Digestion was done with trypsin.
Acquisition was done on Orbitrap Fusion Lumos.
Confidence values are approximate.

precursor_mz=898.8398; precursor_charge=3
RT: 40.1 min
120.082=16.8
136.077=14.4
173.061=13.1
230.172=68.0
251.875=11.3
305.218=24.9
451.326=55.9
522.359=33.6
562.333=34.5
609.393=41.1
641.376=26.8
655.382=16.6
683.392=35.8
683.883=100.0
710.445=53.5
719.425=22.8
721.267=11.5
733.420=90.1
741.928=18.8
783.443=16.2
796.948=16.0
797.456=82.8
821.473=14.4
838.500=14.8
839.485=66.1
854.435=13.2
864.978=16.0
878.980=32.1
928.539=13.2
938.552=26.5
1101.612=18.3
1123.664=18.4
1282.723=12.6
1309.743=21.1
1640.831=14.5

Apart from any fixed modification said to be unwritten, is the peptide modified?
Yes. Modification list: a TMTpro tag on the N-terminus, a TMTpro tag on K2 and a TMTpro tag on K16.

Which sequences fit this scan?
(+304.21)-GK(+304.21)AEEWGVQYVETSAK(+304.21) (0.99)

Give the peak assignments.
136.077,imm Y
305.218,whole tag
451.326,y1
522.359,y2
562.333,b5^2
609.393,y3
655.382,b6^2
683.883,b7^2
710.445,y4
733.420,b8^2
797.456,b9^2
821.473,y5-18
839.485,y5
878.980,b10^2
938.552,y6
1101.612,y7
1123.664,b5
1309.743,b6

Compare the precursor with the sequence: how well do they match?
The calculated m/z comes out at 898.8355, for an error of +4.8 ppm.